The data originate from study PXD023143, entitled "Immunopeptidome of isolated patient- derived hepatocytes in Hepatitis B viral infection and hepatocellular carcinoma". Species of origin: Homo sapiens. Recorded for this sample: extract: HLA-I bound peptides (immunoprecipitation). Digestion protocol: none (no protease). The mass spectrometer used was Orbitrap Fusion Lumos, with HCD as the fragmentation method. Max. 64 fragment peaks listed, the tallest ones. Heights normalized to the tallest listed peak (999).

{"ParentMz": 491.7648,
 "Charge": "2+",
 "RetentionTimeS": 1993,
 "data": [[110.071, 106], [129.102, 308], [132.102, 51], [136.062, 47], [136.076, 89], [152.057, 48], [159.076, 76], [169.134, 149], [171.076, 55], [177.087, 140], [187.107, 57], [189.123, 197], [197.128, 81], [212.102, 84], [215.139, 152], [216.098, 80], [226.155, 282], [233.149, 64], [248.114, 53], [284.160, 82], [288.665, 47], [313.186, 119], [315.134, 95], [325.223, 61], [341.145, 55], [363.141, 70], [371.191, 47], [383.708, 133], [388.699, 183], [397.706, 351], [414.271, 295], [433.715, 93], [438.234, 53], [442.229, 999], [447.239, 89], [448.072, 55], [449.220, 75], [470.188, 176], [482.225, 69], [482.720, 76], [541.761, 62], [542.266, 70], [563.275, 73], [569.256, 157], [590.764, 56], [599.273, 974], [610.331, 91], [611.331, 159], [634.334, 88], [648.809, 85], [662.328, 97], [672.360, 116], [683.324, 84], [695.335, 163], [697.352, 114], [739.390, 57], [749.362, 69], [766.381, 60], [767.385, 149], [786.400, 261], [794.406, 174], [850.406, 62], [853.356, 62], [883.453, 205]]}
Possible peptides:
1) VPNEEPKVA - very strong, 99%
Mods: none
Chemical formula: C43H71N11O15
Calculated monoisotopic mass: 981.5131 Da
Source protein: Eukaryotic translation initiation factor 2A (EIF2A, Q9BY44)
Protein positions: 435-443
Assigned peaks:
| m/z | ion |
|---|---|
| 169.134 | a2 |
| 189.123 | y2 |
| 197.128 | b2 |
| 325.223 | int PKV |
| 341.145 | int PNE |
| 388.699 | b7-H2O^2+ |
| 397.706 | b7^2+ |
| 414.271 | y4 |
| 433.715 | y8-NH3^2+ |
| 438.234 | b8-H2O^2+ |
| 442.229 | y8^2+ |
| 447.239 | b8^2+ |
| 470.188 | int PNEE |
| 569.256 | b5 |
| 672.360 | y6 |
| 695.335 | int PNEEPK |
| 786.400 | y7 |
| 794.406 | b7 |
| 883.453 | y8 |